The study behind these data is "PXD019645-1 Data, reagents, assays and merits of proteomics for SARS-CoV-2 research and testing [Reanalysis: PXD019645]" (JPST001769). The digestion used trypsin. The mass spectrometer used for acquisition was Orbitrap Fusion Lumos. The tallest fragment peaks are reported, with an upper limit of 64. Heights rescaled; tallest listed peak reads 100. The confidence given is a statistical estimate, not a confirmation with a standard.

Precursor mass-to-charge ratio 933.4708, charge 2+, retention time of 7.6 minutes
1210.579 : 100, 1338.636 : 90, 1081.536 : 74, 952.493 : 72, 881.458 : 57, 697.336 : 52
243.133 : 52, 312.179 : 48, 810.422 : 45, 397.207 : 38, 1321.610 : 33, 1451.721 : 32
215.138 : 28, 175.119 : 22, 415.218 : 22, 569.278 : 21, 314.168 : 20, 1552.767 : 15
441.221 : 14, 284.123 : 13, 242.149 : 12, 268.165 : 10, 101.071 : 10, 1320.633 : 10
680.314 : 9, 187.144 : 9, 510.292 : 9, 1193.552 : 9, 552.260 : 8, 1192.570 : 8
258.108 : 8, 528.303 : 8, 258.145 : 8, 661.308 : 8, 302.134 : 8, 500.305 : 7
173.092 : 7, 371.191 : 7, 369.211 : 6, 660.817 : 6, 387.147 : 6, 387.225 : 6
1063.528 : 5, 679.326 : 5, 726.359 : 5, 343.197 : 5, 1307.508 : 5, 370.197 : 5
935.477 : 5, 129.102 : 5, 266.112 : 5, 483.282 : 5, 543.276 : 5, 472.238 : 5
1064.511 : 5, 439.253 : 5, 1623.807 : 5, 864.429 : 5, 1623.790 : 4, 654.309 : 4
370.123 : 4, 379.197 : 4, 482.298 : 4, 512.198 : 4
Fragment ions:
m/z 175.119: y1
m/z 312.179: y2
m/z 441.221: y3
m/z 569.278: y4
m/z 697.336: y5
m/z 810.422: y6
m/z 881.458: y7
m/z 952.493: y8
m/z 1081.536: y9
m/z 1210.579: y10
m/z 1338.636: y11
m/z 1451.721: y12
m/z 726.359: y12^2
m/z 1552.767: y13
m/z 1623.807: y14
m/z 243.133: b2
m/z 314.168: b3
m/z 415.218: b4
m/z 528.303: b5
m/z 679.326: y5-H2O
m/z 680.314: y5-NH3
m/z 864.429: y7-NH3
m/z 1063.528: y9-H2O
m/z 1064.511: y9-NH3
m/z 1192.570: y10-H2O
m/z 1193.552: y10-NH3
m/z 1320.633: y11-H2O
m/z 1321.610: y11-NH3
m/z 660.817: y11-H2O^2
m/z 661.308: y11-NH3^2
m/z 397.207: b4-H2O
m/z 510.292: b5-H2O
m/z 215.138: a2
m/z 387.225: a4
m/z 500.305: a5
m/z 173.092: internal AT
m/z 242.149: internal LQ
m/z 258.108: internal QE
m/z 284.123: internal EAT-H2O
m/z 302.134: internal EAT
m/z 343.197: internal TLQ
m/z 371.191: internal LQE
m/z 472.238: internal TLQE
m/z 101.071: imm. Q
Peptide candidates:
- LEATLQEEAAIQQEHR [99%]
Modifications: none; Chemical formula: C78H128N24O29; Calculated monoisotopic mass: 1864.9279 Da; Mass error: -0.5 ppm; Cleavages seen: 14 of 15; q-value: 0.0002; Order taken from the database: L1-E2